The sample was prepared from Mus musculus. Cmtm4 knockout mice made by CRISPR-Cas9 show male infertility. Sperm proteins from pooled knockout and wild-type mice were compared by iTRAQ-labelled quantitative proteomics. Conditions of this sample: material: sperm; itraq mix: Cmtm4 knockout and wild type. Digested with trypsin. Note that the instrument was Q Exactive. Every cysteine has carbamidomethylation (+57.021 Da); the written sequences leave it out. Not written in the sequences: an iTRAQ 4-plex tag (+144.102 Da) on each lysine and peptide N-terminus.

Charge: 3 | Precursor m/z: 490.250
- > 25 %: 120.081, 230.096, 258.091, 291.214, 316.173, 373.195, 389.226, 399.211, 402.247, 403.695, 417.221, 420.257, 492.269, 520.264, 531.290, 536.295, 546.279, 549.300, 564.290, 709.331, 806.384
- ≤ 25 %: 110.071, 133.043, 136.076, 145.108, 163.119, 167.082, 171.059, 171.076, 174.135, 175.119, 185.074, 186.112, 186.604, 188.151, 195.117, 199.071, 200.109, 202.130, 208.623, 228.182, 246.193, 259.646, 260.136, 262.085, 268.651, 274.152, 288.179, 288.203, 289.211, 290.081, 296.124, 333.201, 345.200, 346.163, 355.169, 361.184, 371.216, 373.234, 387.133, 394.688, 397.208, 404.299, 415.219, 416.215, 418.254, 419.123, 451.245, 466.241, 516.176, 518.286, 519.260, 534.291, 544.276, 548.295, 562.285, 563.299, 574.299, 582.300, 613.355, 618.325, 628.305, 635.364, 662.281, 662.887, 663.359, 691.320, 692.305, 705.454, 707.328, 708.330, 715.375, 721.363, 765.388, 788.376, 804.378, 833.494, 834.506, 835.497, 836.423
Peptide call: GNTFVPCEEK 0.99
Modifications: only the fixed ones; Elemental formula: C58[13C]6H101N15[15N]2O20S; Share of listed intensity explained: 76%; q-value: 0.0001; Source protein: Disintegrin and metalloproteinase domain-containing protein 7 (Adam7, O35227); Residues whose order the peaks leave open: none
Peak assignments:
- Imm-F, 120.081
- Imm-C(cam), 133.043
- cleaved tag, 145.108
- a1, 174.135
- b1, 202.130
- internal-PC-28, 230.096
- internal-PC, 258.091
- internal-CE-28, 262.085
- a2, 288.179
- internal-CE, 290.081
- y1, 291.214
- b2, 316.173
- y4-18^2, 346.163
- y4^2, 355.169
- internal-PCE, 387.133
- a3, 389.226
- y5-18^2, 394.688
- b3-18, 399.211
- y2-18, 402.247
- y5^2, 403.695
- b3, 417.221
- internal-CEE, 419.123
- y2, 420.257
- internal-PCEE, 516.176
- y3-18, 531.290
- a4, 536.295
- b4-18, 546.279
- y3, 549.300
- b4, 564.290
- a5, 635.364
- b5, 663.359
- y4-18, 691.320
- y4-17, 692.305
- y4, 709.331
- y5-18, 788.376
- y5, 806.384